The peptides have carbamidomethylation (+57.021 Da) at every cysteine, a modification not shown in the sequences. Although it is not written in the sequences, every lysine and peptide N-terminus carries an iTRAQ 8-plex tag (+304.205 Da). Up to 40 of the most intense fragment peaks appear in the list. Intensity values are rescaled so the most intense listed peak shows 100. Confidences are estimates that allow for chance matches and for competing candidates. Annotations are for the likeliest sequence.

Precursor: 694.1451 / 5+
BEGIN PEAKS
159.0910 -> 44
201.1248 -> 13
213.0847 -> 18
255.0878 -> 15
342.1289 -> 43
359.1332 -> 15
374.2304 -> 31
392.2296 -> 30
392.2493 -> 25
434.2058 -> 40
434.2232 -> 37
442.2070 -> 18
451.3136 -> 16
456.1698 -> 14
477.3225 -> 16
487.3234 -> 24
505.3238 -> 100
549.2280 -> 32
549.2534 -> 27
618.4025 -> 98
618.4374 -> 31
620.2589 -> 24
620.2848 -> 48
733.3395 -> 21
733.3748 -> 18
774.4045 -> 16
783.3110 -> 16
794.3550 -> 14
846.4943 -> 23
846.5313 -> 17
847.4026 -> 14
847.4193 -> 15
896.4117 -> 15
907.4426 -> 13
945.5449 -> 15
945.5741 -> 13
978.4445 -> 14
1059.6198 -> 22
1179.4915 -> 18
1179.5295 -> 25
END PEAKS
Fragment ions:
159.0910  imm. W
201.1248  int IS
342.1289  int PDE
359.1332  int GWD
392.2493  b1
434.2232  y4
456.1698  int NPDE
487.3234  b2-H2O
505.3238  b2
549.2534  y5
618.4025  b3
620.2848  y6
733.3748  y7
846.4943  b5
847.4026  y8
945.5741  b6
978.4445  y9
1059.6198  b7
1179.5295  y11
Best candidate: SLLPMVNPDEIVFGGWDISNMNLADAMGR (prob. 90%)
Elemental formula: C145[13C]7H240N39[15N]O46S3
Calculated mass: 3465.7038 Da
Error: -4.2 ppm
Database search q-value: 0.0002
Source protein: inositol-3-phosphate synthase (Ahy_A03g011898, A0A444ZX63)
Position in protein: 127-155
Observed mass: 3465.689 Da
Order taken from the database: P4-M5, P8-I18, S19-N20, A26-R29

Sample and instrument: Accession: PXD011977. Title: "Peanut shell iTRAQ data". The sample was obtained from Arachis hypogaea. Experimental condition: run type: fraction series; material: shell; extract: high-pH reversed-phase peptide fraction; itraq channels: mixed treatment conditions. The peptides come from proteins digested with trypsin. Recorded on TripleTOF 5600.